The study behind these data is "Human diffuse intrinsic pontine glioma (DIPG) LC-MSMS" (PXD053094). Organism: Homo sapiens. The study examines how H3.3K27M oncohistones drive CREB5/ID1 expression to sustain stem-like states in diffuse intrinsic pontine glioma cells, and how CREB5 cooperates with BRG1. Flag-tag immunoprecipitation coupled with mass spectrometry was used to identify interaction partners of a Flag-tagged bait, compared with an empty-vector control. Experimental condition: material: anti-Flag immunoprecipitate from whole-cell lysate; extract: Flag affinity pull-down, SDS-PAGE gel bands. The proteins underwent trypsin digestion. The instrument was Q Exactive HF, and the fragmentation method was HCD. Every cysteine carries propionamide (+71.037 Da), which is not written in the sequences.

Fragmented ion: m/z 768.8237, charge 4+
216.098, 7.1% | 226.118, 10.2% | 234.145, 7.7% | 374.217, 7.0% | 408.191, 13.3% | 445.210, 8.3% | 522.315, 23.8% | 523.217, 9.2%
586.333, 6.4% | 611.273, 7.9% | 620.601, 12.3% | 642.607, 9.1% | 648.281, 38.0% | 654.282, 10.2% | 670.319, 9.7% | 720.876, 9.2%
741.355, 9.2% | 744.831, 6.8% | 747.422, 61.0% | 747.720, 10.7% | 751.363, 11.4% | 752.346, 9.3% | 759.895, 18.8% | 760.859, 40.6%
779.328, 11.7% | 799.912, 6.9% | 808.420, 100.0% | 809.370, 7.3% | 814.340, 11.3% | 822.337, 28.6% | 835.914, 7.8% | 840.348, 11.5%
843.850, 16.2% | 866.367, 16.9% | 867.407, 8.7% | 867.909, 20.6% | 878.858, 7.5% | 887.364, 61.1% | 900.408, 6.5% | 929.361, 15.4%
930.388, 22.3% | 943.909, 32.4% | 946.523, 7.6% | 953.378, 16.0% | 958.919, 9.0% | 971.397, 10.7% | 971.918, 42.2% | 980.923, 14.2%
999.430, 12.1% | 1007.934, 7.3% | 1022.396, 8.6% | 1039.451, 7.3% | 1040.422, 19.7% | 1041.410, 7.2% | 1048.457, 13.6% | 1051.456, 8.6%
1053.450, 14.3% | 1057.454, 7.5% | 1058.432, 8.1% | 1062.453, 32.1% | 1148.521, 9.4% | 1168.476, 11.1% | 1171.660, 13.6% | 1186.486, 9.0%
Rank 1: ETQTHENMSQLSEEEQNKDYQDCSK - 0.99
Modified residues: only the fixed ones; Matched intensity: 32%; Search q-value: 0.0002; Observed mass: 3071.266 Da; Residues the ladder does not order: E1-N7, L11-S12, Q16-N17, Y20-Q21, S24-K25
Fragment assignments: 234.145 = y2, 408.191 = y3, 523.217 = y4, 779.328 = y12^2, 814.340 = y6, 822.337 = b7-18, 840.348 = b7, 843.850 = y13^2, 878.858 = b15-17^2, 887.364 = b15^2, 929.361 = y7, 943.909 = y15^2, 953.378 = b8-18, 971.397 = b8, 1007.934 = y16^2, 1039.451 = y8-18, 1040.422 = b9-18, 1051.456 = y17^2, 1057.454 = y8, 1058.432 = b9, 1168.476 = b10-18, 1186.486 = b10